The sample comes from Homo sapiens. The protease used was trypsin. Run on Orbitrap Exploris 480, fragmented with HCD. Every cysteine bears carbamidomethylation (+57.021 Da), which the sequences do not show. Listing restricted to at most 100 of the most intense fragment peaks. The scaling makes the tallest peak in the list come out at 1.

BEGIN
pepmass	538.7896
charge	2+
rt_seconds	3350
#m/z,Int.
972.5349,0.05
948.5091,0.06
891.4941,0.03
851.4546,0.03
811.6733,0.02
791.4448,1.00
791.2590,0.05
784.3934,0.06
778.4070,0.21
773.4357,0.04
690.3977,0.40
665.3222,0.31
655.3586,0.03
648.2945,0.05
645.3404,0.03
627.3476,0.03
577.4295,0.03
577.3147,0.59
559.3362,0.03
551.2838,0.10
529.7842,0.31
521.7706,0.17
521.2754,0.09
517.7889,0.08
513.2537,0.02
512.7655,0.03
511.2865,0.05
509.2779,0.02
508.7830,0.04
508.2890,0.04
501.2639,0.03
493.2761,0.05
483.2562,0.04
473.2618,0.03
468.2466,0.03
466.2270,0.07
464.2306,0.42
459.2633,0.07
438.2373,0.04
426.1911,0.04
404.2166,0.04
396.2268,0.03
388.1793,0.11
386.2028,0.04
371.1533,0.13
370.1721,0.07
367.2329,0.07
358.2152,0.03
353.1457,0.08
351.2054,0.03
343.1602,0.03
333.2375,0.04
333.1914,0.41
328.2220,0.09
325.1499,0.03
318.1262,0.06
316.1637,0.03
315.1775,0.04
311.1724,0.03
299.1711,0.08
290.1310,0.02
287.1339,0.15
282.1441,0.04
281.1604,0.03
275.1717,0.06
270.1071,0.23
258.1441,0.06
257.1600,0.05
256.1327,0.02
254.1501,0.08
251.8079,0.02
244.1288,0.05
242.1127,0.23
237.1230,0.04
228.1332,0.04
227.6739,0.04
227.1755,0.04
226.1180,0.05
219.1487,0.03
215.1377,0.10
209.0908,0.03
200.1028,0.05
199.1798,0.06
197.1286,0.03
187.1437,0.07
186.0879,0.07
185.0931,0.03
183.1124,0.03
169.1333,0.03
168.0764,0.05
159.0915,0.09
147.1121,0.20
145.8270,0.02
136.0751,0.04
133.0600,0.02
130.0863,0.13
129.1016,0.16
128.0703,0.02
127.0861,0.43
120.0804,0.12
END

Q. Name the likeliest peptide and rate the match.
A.
  QGIINFEQK | 99%

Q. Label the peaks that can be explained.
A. 120.08: imm. F | 129.10: y1-H2O | 130.09: y1-NH3 | 147.11: y1 | 168.08: b2-H2O | 186.09: b2 | 257.16: y2-H2O | 258.14: y2-NH3 | 275.17: y2 | 281.16: b3-H2O | 282.14: b3-NH3 | 299.17: b3 | 386.20: y3-H2O | 404.22: y3 | 508.29: b5-H2O | 509.28: b5-NH3 | 529.78: precursor-H2O++ | 551.28: y4 | 648.29: y5-NH3 | 655.36: b6-H2O | 665.32: y5 | 778.41: y6 | 784.39: b7-H2O | 891.49: y7 | 948.51: y8

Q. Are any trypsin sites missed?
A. Count: 0.

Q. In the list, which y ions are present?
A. y1, y2, y3, y4, y5, y6, y7 and y8.

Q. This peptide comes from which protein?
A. Superoxide dismutase [Cu-Zn] (SOD1, P00441), residues 16 to 24.